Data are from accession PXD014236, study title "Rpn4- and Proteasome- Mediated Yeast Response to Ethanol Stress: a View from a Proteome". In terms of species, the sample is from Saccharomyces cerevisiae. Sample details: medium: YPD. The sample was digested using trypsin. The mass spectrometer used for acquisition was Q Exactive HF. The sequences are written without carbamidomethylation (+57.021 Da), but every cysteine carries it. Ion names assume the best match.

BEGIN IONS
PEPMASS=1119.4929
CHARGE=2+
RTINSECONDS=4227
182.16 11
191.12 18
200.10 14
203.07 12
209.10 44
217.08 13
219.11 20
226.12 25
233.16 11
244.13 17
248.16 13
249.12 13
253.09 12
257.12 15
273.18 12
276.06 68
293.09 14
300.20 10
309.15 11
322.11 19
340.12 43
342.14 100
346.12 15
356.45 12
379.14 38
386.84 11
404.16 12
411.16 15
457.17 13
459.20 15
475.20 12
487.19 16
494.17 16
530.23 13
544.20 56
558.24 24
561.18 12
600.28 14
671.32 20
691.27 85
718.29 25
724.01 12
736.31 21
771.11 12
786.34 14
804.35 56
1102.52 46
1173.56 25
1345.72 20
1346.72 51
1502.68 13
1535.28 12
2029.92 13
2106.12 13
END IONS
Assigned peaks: 342.14 = y3, 691.27 = y6, 276.06 = int(CD), 544.20 = y5, 804.35 = y7, 1102.52 = y10, 209.10 = int(HA), 340.12 = int(SDH), 379.14 = b3, 1173.56 = y11, 718.29 = b6-H2O, 736.31 = b6, 219.11 = b2, 322.11 = int(SDH-H2O), 191.12 = a2, 244.13 = int(DK), 494.17 = b4, 487.19 = int(FSDH), 411.16 = int(SDHA), 257.12 = int(AAN), 786.34 = y7-H2O, 1502.68 = y14, 457.17 = y4, 475.20 = int(ACDK), 253.09 = int(DH), 404.16 = int(CDK), 203.07 = int(SD)
Top candidate: FACDKNEEAAANILFSDHAD (confidence 99%)
Modifications: only the fixed ones | Intensity explained: 67% | Backbone bonds with an ion: 11 of 19 | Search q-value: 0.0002 | Protein match: UV excision repair protein RAD23 (RAD23, P32628) | Measured neutral mass: 2236.971 Da | Cleavage: one end was not made by the enzyme | Order taken from the database: F1-A2, K5-N6, E7-A9, A11-I13, H18-D20